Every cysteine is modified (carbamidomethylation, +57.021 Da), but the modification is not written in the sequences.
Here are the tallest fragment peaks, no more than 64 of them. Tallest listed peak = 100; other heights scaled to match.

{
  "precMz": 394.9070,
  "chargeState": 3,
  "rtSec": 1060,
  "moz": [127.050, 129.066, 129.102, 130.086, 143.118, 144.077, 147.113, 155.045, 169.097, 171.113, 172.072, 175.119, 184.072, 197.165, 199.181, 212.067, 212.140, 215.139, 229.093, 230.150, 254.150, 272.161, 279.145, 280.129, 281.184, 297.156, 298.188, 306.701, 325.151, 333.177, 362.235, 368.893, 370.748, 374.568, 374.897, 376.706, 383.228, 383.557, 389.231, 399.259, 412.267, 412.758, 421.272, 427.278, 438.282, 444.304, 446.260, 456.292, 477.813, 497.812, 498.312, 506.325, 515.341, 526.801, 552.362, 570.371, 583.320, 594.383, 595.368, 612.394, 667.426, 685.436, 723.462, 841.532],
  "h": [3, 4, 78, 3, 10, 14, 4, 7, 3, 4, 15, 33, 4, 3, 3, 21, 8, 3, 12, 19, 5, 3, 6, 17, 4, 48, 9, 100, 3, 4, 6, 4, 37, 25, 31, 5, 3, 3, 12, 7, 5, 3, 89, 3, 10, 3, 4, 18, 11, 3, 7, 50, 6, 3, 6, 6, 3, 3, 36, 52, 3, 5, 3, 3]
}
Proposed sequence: [Carbamyl]-QGITKPAIRR
Certainty: 0.99
Other candidates: none close
Monoisotopic mass: 1181.6993 Da
Cleavages seen: 8 of 9
Source protein: Histone H4 (H4C1, P62805)
Species: Homo sapiens
Neutral mass: 1181.699 Da
Residues the ladder does not order: I8-R9
Identified fragments:
y1	175.119
y3	444.304
y4	515.341
y5	612.394
y5 2+	306.701
y6 2+	370.748
y7	841.532
y7 2+	421.272
y7 3+	281.184
y8 2+	477.813
y9 2+	506.325
b1	172.072
b2	229.093
y3-NH3	427.278
y4-NH3	498.312
y5-NH3	595.368
y5-NH3 2+	298.188
y6-NH3	723.462
y6-NH3 2+	362.235
y7-H2O 2+	412.267
y7-NH3 2+	412.758
y9-NH3 2+	497.812
b2-NH3	212.067
b3-NH3	325.151
a1	144.077
precursor-NH3 3+	389.231
internal GI-CO	143.118
internal PA	169.097
internal GI	171.113
internal TK-H2O	212.140
internal IT	215.139
internal TK	230.150
internal GIT-H2O	254.150
internal GIT	272.161
internal PAIR	438.282

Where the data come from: The sample was sourced from Homo sapiens. Conditions of this sample: clinical group: histologically normal; time: adult; material: natural killer cells; extract: basic reversed-phase peptide fractionation; method: basic reversed-phase fractionation, LTQ Orbitrap Elite; fraction: 24. Fragmentation | HCD.